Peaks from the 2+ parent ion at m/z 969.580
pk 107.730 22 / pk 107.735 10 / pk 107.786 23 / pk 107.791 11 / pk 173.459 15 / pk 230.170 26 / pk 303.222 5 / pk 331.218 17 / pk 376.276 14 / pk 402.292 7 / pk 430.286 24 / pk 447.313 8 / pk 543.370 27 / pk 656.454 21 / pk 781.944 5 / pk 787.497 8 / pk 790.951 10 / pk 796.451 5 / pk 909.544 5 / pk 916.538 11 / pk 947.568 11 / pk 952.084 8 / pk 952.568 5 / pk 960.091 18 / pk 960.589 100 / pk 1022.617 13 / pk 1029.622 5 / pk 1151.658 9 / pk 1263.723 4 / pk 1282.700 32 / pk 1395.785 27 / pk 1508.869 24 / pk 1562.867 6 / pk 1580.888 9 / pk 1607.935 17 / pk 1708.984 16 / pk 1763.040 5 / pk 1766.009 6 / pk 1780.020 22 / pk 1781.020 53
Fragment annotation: none
Top hit: unidentified
Neutral mass: 1937.145 Da

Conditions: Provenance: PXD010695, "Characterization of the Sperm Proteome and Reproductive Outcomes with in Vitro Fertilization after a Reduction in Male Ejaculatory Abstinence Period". The analysed material came from Homo sapiens. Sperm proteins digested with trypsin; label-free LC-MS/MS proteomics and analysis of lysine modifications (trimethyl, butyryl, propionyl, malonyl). The sample: material: sperm from semen; clinical group: normal. The enzyme used for digestion was trypsin. Instrument = Orbitrap Fusion; fragmentation = HCD.